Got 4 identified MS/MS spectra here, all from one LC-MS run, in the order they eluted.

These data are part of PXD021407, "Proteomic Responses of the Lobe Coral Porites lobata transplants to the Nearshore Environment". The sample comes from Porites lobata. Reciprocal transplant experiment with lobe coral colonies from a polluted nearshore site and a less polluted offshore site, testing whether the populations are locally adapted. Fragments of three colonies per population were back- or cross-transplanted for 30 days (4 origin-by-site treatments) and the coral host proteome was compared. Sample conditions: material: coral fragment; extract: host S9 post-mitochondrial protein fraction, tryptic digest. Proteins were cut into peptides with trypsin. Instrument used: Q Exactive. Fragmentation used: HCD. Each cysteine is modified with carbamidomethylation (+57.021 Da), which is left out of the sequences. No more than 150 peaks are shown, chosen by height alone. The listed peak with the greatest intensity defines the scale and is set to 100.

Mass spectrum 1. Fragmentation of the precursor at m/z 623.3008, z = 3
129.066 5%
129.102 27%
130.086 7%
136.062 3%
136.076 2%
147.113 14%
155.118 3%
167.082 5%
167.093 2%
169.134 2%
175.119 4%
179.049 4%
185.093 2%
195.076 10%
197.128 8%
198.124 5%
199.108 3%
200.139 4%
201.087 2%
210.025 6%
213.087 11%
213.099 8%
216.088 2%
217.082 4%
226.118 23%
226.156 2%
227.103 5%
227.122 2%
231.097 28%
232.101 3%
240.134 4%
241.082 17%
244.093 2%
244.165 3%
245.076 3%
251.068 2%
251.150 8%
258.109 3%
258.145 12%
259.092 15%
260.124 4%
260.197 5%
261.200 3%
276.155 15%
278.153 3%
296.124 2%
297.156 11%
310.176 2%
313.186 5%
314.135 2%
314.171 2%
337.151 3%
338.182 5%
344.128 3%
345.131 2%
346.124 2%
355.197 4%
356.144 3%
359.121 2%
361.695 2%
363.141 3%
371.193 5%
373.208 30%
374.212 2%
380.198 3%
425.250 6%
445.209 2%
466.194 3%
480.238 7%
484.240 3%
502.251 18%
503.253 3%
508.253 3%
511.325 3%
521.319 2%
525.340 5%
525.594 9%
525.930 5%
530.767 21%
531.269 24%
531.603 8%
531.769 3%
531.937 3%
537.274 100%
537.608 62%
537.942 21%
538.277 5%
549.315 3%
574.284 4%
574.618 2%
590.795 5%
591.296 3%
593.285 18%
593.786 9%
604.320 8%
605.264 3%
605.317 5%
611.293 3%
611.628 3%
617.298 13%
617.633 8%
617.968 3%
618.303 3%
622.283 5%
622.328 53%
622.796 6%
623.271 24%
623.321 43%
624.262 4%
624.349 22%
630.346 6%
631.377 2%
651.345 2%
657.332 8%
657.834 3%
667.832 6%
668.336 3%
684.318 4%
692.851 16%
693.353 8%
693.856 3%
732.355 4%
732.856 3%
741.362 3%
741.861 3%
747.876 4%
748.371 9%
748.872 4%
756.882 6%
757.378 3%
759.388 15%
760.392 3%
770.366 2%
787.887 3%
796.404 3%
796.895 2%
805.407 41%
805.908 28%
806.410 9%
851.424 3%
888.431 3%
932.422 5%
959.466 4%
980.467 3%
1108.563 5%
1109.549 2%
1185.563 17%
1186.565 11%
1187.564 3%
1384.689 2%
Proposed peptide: EEPQAKPEAEEKPEEK
Confidence in the match: 99%
PTMs: none
Molecular formula: C79H126N20O32
Precursor error: -2.2 ppm
Protein match: Enoyl reductase (ER) domain-containing protein (PLOB_00011468, A0ABN8QZ56)
Residues the ladder does not order: P7-E8
Labelled peaks:
129.102  y1-H2O
130.086  y1-NH3
147.113  y1
231.097  a2
232.101  a2 isotope
241.082  b2-H2O
258.145  y2-H2O
259.092  b2
276.155  y2
297.156  int(PQA)
355.197  int(KPE)
356.144  b3
371.193  y6-H2O++
380.198  y6++
425.250  int(PQAK)
466.194  b4-H2O
480.238  y8++
484.240  y4-H2O
502.251  y4
503.253  y4 isotope
537.274  y14+++
537.608  y14+++ isotope
537.942  y14+++ 2nd isotope
538.277  y14+++ 3rd isotope
593.285  y10++
593.786  y10++ isotope
617.298  p-H2O+++
617.633  p-H2O+++ isotope
617.968  p-H2O+++ 2nd isotope
618.303  p-H2O+++ 3rd isotope
630.346  y5
651.345  int(PQAKPE)
657.332  y11++
657.834  y11++ isotope
684.318  int(PEAEEK)
692.851  y12++
693.353  y12++ isotope
693.856  y12++ 2nd isotope
732.355  b13++
732.856  b13++ isotope
747.876  y13-H2O++
748.371  y13-NH3++
748.872  y13-NH3++ isotope
756.882  y13++
757.378  y13++ isotope
759.388  y6
760.392  y6 isotope
796.404  y14-H2O++
796.895  y14-NH3++
805.407  y14++
805.908  y14++ isotope
806.410  y14++ 2nd isotope
888.431  y7
959.466  y8
980.467  b9
1185.563  y10
1186.565  y10 isotope
1187.564  y10 2nd isotope
1384.689  y12

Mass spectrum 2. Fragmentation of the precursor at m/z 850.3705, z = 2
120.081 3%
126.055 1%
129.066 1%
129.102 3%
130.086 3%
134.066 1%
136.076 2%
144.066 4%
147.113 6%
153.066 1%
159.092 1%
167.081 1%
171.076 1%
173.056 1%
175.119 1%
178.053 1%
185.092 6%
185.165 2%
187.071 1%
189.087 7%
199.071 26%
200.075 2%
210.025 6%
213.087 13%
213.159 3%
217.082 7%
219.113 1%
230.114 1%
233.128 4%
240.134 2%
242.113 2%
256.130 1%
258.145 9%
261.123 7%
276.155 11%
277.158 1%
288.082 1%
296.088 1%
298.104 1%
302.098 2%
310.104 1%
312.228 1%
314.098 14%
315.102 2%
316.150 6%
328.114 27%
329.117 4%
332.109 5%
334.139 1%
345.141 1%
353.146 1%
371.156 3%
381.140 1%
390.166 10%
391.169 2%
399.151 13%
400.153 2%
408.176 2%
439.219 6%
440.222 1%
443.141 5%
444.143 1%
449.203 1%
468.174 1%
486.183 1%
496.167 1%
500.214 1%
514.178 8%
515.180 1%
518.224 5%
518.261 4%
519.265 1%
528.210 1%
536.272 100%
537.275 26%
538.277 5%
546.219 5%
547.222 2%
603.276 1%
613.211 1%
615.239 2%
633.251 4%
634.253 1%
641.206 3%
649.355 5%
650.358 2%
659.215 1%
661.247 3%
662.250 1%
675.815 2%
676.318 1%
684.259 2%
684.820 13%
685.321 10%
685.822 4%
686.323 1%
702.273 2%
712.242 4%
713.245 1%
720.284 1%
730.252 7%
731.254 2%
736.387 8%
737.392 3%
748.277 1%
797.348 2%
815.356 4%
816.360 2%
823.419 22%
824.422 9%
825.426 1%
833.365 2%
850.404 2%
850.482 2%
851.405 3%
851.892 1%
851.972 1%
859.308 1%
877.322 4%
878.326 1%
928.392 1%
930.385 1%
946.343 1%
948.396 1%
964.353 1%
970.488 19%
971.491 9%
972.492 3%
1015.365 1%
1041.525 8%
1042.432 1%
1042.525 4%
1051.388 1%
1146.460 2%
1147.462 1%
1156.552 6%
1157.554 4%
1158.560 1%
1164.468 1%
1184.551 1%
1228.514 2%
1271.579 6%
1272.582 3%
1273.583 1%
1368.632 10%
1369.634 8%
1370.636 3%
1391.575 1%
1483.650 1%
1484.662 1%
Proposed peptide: DTDPDDAFSSIPYEK
Confidence in the match: 99%
PTMs: none
Molecular formula: C74H106N16O30
Precursor error: +0.2 ppm
Protein match: Peptidase M1 leukotriene A4 hydrolase/aminopeptidase C-terminal domain-containing protein (PLOB_00014538, A0ABN8R7U0)
Residues the ladder does not order: D1-T2
Labelled peaks:
120.081  immonium F
129.102  y1-H2O
130.086  y1-NH3
136.076  immonium Y
147.113  y1
185.092  int(DP-CO)
187.071  int(DA)
189.087  a2
199.071  b2-H2O
200.075  b2-H2O isotope
213.087  int(DP)
217.082  b2
219.113  int(AF)
233.128  int(PY-CO)
258.145  y2-H2O
261.123  int(PY)
276.155  y2
277.158  y2 isotope
302.098  int(DDA)
314.098  b3-H2O
315.102  b3-H2O isotope
328.114  int(DPD)
329.117  int(DPD) isotope
332.109  b3
334.139  int(DAF)
390.166  int(PYE)
391.169  int(PYE) isotope
399.151  int(PDDA)
400.153  int(PDDA) isotope
439.219  y3
440.222  y3 isotope
443.141  int(DPDD)
444.143  int(DPDD) isotope
518.261  y4-H2O
519.265  y4-H2O isotope
536.272  y4
537.275  y4 isotope
538.277  y4 2nd isotope
546.219  int(PDDAF)
547.222  int(PDDAF) isotope
633.251  int(PDDAFS)
634.253  int(PDDAFS) isotope
641.206  b6-H2O
649.355  y5
650.358  y5 isotope
659.215  b6
675.815  y12-H2O++
676.318  y12-H2O++ isotope
684.820  y12++
685.321  y12++ isotope
685.822  y12++ 2nd isotope
686.323  y12++ 3rd isotope
712.242  b7-H2O
713.245  b7-H2O isotope
730.252  b7
731.254  b7 isotope
736.387  y6
737.392  y6 isotope
823.419  y7
824.422  y7 isotope
825.426  y7 2nd isotope
859.308  b8-H2O
877.322  b8
878.326  b8 isotope
946.343  b9-H2O
964.353  b9
970.488  y8
971.491  y8 isotope
972.492  y8 2nd isotope
1041.525  y9
1042.525  y9 isotope
1051.388  b10
1146.460  b11-H2O
1147.462  b11-H2O isotope
1156.552  y10
1157.554  y10 isotope
1158.560  y10 2nd isotope
1164.468  b11
1271.579  y11
1272.582  y11 isotope
1273.583  y11 2nd isotope
1368.632  y12
1369.634  y12 isotope
1370.636  y12 2nd isotope
1483.650  y13
1484.662  y13 isotope

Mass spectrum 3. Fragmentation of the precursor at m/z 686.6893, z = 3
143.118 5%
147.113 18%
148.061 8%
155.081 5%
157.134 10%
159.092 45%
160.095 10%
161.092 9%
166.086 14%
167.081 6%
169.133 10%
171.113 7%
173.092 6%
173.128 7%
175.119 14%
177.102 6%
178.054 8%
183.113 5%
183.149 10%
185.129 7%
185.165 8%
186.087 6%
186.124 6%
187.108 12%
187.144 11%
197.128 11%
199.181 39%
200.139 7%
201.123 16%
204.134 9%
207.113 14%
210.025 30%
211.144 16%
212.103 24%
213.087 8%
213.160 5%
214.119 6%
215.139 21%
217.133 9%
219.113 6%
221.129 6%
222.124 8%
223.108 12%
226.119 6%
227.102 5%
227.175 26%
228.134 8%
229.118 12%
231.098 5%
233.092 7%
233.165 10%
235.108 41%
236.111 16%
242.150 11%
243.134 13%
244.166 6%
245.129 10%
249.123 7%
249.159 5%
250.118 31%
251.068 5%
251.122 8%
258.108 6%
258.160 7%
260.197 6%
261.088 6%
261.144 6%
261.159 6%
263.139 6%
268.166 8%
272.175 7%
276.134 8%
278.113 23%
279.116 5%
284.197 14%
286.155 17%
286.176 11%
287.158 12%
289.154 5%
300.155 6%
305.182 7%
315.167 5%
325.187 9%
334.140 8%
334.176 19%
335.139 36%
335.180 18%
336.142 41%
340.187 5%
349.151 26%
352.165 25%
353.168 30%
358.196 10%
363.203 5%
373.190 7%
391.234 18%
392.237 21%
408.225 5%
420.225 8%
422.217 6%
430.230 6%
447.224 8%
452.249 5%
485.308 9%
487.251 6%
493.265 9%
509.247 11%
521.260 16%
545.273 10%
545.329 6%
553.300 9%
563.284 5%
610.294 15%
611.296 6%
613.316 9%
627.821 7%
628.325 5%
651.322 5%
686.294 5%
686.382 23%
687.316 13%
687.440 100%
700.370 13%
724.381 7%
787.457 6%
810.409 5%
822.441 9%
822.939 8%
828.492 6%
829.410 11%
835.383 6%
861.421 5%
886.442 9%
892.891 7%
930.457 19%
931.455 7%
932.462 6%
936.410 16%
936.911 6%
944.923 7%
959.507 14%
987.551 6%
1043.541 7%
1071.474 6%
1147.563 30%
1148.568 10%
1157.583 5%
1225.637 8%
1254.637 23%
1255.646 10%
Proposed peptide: NYALTLQPNLTEFTFTGK
Confidence in the match: 99%
PTMs: none
Molecular formula: C95H144N22O29
Precursor error: -0.4 ppm
Protein match: Aminopeptidase (PLOB_00022238, A0ABN8NND9)
Residues the ladder does not order: N1-Y2, L4-T5, L6-Q7
Labelled peaks:
147.113  y1
186.124  y2-H2O
187.108  y2-NH3
204.134  y2
250.118  a2
251.122  a2 isotope
261.088  b2-NH3
278.113  b2
279.116  b2 isotope
305.182  y3
349.151  b3
452.249  y4
545.273  b5-H2O
553.300  y5
563.284  b5
627.821  y11++
628.325  y11++ isotope
700.370  y6
829.410  y7
930.457  y8
931.455  y8 isotope
932.462  y8 2nd isotope
1043.541  y9
1157.583  y10
1254.637  y11
1255.646  y11 isotope

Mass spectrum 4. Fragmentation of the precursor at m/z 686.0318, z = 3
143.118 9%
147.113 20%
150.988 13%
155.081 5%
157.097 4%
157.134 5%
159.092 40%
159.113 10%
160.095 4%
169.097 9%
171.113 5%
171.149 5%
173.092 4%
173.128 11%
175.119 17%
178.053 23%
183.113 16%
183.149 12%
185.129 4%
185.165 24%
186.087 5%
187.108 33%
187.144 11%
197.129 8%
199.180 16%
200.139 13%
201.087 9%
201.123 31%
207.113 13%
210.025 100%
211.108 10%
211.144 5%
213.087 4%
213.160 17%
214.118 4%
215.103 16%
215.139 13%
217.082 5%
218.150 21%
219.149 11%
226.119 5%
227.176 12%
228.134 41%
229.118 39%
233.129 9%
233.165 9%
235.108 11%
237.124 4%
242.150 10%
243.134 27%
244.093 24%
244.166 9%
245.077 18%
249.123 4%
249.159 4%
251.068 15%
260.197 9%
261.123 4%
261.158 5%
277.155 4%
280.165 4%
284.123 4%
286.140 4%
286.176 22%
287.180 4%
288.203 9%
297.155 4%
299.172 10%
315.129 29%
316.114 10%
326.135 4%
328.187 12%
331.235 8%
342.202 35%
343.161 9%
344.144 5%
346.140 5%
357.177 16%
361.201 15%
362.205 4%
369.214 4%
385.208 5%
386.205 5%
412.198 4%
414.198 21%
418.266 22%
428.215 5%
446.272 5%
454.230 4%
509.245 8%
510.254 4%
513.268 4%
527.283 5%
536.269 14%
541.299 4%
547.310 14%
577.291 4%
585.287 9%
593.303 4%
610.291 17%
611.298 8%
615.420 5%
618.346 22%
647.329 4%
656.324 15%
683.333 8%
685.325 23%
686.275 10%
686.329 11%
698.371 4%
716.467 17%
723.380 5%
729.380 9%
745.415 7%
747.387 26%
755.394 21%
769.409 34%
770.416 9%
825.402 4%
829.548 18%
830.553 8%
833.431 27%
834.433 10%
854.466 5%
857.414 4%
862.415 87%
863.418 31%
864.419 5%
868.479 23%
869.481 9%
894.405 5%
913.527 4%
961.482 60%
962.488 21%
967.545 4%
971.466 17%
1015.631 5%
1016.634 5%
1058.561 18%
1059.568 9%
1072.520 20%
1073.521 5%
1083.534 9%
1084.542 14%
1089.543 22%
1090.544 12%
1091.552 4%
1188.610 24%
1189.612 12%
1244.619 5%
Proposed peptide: IDLIDQAVVQVDEAESLAK
Confidence in the match: 99%
PTMs: none
Molecular formula: C89H150N22O33
Precursor error: +0.0 ppm
Protein match: Small ribosomal subunit protein eS7 (PLOB_00017453, A0ABN8RA44)
Residues the ladder does not order: I1-D2, I4-Q6
Labelled peaks:
147.113  y1
200.139  y2-H2O
201.123  a2
211.108  b2-H2O
218.150  y2
229.118  b2
299.172  int(QAV)
315.129  int(DQA)
316.114  int(DEA)
326.135  int(VDE-H2O)
331.235  y3
342.202  b3
343.161  int(QVD)
344.144  int(VDE)
357.177  int(IDQ)
414.198  int(DQAV)
418.266  y4
428.215  int(IDQA)
536.269  y10-H2O++
547.310  y5
618.346  y6
698.371  b6
729.380  y7-H2O
747.387  y7
769.409  b7
770.416  b7 isotope
862.415  y8
863.418  y8 isotope
864.419  y8 2nd isotope
868.479  b8
869.481  b8 isotope
961.482  y9
962.488  y9 isotope
967.545  b9
1072.520  y10-NH3
1073.521  y10-NH3 isotope
1089.543  y10
1090.544  y10 isotope
1091.552  y10 2nd isotope
1188.610  y11
1189.612  y11 isotope